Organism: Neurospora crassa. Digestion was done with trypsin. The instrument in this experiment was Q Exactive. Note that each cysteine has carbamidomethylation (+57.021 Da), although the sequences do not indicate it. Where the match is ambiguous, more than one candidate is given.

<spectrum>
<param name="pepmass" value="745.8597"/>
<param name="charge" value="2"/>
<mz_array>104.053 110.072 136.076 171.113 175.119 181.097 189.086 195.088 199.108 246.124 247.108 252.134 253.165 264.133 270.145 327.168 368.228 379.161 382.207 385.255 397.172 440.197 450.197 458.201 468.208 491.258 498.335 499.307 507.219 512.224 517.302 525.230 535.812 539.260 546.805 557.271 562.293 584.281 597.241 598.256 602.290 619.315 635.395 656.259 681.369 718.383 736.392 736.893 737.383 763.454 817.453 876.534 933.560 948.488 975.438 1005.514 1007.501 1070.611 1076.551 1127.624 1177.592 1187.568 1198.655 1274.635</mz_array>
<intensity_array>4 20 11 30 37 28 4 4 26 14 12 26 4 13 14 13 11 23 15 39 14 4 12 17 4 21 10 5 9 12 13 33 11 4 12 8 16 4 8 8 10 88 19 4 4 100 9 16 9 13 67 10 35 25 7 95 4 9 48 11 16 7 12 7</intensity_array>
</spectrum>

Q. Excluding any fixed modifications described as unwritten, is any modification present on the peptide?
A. The answer is no.

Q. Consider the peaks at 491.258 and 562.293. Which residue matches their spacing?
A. The residue matching the gap of 71.035 is alanine (A), residue mass 71.037.

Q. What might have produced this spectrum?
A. ESPTAGMVVGAGGTTR [0.90]

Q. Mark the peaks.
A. 104.053 (immonium M) | 171.113 (int(PT-CO)) | 175.119 (y(1)) | 181.097 (int(PT-H2O)) | 189.086 (a(2)) | 199.108 (int(PT)) | 252.134 (int(PTA-H2O)) | 270.145 (int(PTA)) | 327.168 (int(PTAG)) | 397.172 (b(4)-H2O) | 468.208 (b(5)-H2O) | 491.258 (y(5)) | 525.230 (b(6)-H2O) | 557.271 (int(PTAGMV)) | 562.293 (y(6)) | 602.290 (y(7)-NH3) | 619.315 (y(7)) | 718.383 (y(8)) | 817.453 (y(9)) | 948.488 (y(10)) | 1005.514 (y(11)) | 1076.551 (y(12)) | 1177.592 (y(13))